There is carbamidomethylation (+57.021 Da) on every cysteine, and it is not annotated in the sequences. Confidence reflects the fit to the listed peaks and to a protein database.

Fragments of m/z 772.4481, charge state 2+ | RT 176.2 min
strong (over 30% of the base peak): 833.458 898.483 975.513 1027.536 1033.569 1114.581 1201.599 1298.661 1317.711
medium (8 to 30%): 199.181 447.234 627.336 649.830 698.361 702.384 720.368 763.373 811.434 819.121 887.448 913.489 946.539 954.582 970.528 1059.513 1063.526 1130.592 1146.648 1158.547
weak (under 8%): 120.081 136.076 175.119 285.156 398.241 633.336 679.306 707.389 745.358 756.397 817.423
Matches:
1) LIGNISLLSSVYHK (firm)
Modified residues: none
Formula: C71H118N18O20
Cleavages seen: 8 of 13
Protein match: AP complex subunit beta (BN1205_090420, B9QK09)
Position in protein: 565-578
Precursor neutral mass: 1542.882 Da
Order taken from the database: G3-N4, S10-V11, Y12-K14
Identified fragments: y3 at 447.234, y5 at 633.336, y6 at 720.368, y7 at 833.458, y8 at 946.539, y9 at 1033.569, y10 at 1146.648, y12 at 1317.711, b4 at 398.241, y13-NH3++ at 707.389, a2 at 199.181, int(IGN) at 285.156, imm. Y at 136.076

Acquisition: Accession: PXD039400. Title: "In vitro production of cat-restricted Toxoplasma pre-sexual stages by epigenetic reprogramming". Species in the dataset: Homo sapiens and Toxoplasma gondii RH. The sample: strain: RH AP2XII-1 mAID / AP2XI-2 mAID; material: infected human foreskin fibroblast cells; genotype: AP2XII-1 and AP2XI-2 conditional double knockdown (auxin-inducible degron); treatment: indole-3-acetic acid (AP2 depletion); time: 48 h; medium: DMEM with 10% fetal bovine serum. Enzyme: trypsin. The experiment used Q Exactive HF as its mass spectrometer.